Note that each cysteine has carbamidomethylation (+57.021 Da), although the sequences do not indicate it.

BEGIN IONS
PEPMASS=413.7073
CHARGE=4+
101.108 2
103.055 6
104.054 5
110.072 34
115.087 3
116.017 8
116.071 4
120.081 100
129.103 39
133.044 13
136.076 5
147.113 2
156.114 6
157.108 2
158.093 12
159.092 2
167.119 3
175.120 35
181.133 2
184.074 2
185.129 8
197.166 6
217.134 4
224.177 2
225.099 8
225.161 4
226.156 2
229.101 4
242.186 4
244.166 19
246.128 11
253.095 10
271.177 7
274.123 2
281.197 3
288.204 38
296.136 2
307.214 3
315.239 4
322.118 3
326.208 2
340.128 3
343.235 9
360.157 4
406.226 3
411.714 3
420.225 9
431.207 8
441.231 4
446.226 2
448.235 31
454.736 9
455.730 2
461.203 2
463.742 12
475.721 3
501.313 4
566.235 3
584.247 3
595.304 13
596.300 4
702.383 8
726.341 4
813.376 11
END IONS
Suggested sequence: KITPFDHSMFCLR
ID confidence: 99%
Molecular formula: C74H114N20O19S2 | Matched intensity: 73% | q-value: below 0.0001 | Source protein: Mitogen-activated protein kinase (mak-2, V5IKE7) | Protein positions: 50-62 | Organism: Neurospora crassa | Measured neutral mass: 1650.800 Da | Residues whose order the peaks leave open: K1-I2, P4-D6
Peaks accounted for:
- y(1), 175.120
- y(2), 288.204
- y(3), 448.235
- y(4), 595.304
- y(5), 726.341
- y(6), 813.376
- y(7)++, 475.721
- b(2), 242.186
- b(3), 343.235
- b(6), 702.383
- b(7)++, 420.225
- b(8)++, 463.742
- y(1)-H2O, 157.108
- y(1)-NH3, 158.093
- y(2)-NH3, 271.177
- y(3)-NH3, 431.207
- b(2)-H2O, 224.177
- b(2)-NH3, 225.161
- b(3)-NH3, 326.208
- b(7)-NH3++, 411.714
- b(8)-H2O++, 454.736
- a(1), 101.108
- a(3), 315.239
- int(HS), 225.099
- int(CL-CO), 246.128
- int(DH), 253.095
- int(CL), 274.123
- int(DHS-H2O), 322.118
- int(DHS), 340.128
- int(PFD), 360.157
- int(TPFD), 461.203
- int(PFDHS), 584.247
- immonium M, 104.054
- immonium H, 110.072
- immonium F, 120.081
- immonium C(cam), 133.044

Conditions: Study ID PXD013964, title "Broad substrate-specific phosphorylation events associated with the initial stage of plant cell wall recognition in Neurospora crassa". The sample material stems from Neurospora crassa. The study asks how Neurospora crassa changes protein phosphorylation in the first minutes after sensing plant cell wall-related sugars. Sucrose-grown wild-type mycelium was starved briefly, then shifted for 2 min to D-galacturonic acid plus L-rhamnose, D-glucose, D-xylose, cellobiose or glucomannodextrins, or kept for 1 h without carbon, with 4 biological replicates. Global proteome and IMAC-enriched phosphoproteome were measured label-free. Conditions of this sample: strain: FGSC 2489; genotype: wild type; medium: Vogel's salts, pre-grown on 2% sucrose; treatment: D-xylose; dose: 2 mM; time: 2 minute. Peptides were produced with trypsin as the protease. Run on Q Exactive.